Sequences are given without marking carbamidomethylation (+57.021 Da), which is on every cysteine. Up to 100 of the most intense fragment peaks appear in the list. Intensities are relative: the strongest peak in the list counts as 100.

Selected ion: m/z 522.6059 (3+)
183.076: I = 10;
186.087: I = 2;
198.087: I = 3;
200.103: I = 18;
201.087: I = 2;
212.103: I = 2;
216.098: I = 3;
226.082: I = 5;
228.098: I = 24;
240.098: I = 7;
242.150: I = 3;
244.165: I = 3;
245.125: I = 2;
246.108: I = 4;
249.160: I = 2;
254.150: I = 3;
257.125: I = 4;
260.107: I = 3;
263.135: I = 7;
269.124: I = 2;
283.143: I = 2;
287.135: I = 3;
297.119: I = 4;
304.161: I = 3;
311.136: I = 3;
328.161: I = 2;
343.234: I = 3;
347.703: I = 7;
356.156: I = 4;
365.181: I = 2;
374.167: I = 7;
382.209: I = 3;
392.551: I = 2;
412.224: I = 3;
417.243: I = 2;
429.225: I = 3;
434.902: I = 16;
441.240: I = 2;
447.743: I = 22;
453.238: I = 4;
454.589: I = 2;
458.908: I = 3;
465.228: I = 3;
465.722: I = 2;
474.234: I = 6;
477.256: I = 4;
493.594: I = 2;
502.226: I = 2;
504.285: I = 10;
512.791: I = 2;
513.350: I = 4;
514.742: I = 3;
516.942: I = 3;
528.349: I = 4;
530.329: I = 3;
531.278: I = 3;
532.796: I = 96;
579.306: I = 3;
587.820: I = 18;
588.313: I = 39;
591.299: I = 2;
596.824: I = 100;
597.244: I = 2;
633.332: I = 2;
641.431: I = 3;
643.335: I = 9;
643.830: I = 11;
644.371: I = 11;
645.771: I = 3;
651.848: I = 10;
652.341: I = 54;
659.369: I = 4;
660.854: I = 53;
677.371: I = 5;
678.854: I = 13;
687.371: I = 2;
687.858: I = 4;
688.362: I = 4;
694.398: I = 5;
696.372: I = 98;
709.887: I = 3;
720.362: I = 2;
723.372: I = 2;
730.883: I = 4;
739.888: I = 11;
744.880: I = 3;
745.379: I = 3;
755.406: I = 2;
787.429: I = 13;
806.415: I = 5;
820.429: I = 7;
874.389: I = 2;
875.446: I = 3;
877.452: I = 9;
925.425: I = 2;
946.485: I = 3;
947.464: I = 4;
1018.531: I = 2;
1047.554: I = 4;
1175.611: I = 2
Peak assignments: 694.40 -> y5; 347.70 -> y5^2; 412.22 -> y6^2 +E; 447.74 -> y7^2 +A; 504.29 -> y8^2 +I; 532.80 -> y9^2 +G; 596.82 -> y10^2 +Q; 660.85 -> y11^2 +Q; 696.37 -> y12^2 +A; 739.89 -> y13^2 +S; 493.59 -> y13^3; 246.11 -> b3 +SSA; 374.17 -> b4 +Q; 502.23 -> b5 +Q; 477.26 -> y3-17; 677.37 -> y5-17; 806.42 -> y6-17; 877.45 -> y7-17; 1047.55 -> y9-17; 1175.61 -> y10-17; 587.82 -> y10-18^2; 588.31 -> y10-17^2; 651.85 -> y11-18^2; 652.34 -> y11-17^2; 687.37 -> y12-18^2; 687.86 -> y12-17^2; 730.88 -> y13-18^2; 228.10 -> b3-18; 356.16 -> b4-18; 183.08 -> AE-18 internal; 186.09 -> QG internal; 200.10 -> AQ internal; 201.09 -> AE internal; 242.15 -> GIA internal; 257.13 -> QQ internal; 269.12 -> SAQ-18 internal; 287.14 -> SAQ internal; 328.16 -> AQQ internal; 688.36 -> y12-17^2 iso1
Match: SSAQQGIAETVYRR (99%)
PTMs: none | Chemical formula: C65H108N22O23 | Intensity explained: 73% | Bond coverage: 9 of 13 | From protein: Putative mitochondrial fusion protein (CTHT_0025000, G0S5P5) | Position in protein: 482-495 | Organism: Chaetomium thermophilum | Observed mass: 1564.796 Da | Order not fixed by the main ion series: T10-R14

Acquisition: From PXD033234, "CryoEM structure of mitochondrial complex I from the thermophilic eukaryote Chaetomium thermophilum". The sample originates from Thermochaetoides thermophila. Sample conditions: material: purified mitochondrial complex I. For digestion, trypsin was used. The spectra come from Orbitrap Fusion Lumos, and fragmentation was by HCD.